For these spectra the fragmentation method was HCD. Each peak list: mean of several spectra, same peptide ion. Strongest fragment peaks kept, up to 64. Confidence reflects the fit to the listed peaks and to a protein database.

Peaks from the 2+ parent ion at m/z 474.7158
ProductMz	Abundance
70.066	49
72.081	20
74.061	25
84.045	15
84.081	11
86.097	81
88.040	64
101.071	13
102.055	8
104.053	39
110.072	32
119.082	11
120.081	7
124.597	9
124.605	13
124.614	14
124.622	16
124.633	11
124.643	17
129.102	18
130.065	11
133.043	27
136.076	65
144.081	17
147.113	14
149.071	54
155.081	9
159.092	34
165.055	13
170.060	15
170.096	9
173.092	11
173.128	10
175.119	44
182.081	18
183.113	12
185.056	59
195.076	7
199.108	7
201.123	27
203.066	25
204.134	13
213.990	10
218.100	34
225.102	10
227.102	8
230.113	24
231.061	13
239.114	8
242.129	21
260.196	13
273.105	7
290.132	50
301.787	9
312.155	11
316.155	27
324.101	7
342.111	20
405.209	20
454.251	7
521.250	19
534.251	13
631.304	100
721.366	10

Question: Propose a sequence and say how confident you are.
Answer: WMPETER
Estimated probability: 99%

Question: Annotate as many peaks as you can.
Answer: 70.066 [imm P], 74.061 [imm T], 84.045 [imm E-H2O], 102.055 [imm E], 104.053 [imm M], 159.092 [imm W], 175.119 [y1], 290.132 [a2], 316.155 [y5²⁺], 405.209 [y3], 534.251 [y4], 631.304 [y5]